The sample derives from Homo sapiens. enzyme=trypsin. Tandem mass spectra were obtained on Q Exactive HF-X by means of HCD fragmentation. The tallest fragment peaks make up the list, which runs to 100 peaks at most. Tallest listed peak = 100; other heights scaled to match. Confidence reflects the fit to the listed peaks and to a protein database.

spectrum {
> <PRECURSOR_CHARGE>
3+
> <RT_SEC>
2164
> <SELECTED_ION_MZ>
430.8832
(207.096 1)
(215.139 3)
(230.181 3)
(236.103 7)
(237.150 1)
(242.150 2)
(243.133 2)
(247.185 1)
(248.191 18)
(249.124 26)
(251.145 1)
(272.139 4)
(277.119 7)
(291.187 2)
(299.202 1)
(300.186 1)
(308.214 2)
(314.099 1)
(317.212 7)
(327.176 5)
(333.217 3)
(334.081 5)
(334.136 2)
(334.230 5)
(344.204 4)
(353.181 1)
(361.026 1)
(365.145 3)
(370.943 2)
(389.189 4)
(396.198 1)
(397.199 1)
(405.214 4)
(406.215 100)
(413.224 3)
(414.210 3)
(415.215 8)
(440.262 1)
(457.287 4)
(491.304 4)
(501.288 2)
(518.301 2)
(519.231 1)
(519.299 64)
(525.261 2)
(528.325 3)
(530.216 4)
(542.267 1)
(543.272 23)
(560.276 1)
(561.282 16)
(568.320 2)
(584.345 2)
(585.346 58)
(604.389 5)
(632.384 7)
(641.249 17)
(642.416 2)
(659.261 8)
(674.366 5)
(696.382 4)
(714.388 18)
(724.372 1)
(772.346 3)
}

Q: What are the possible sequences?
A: R[Label:13C(6)]AGDLLEDS[Phospho]PK[Label:2H(4)] [very high]

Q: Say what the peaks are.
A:
215.14	internal-LE-CO
230.18	y2-H2O
243.13	internal-LE
248.19	y2
251.15	b5-H2O++
291.19	b3
317.21	y3-H3PO4
389.19	b4-NH3
406.22	b4
491.30	a5
501.29	b5-H2O
519.30	b5
530.22	y4
561.28	y5-H3PO4
604.39	a6
632.38	b6
641.25	y5-H2O
659.26	y5
674.37	y6-H3PO4
772.35	y6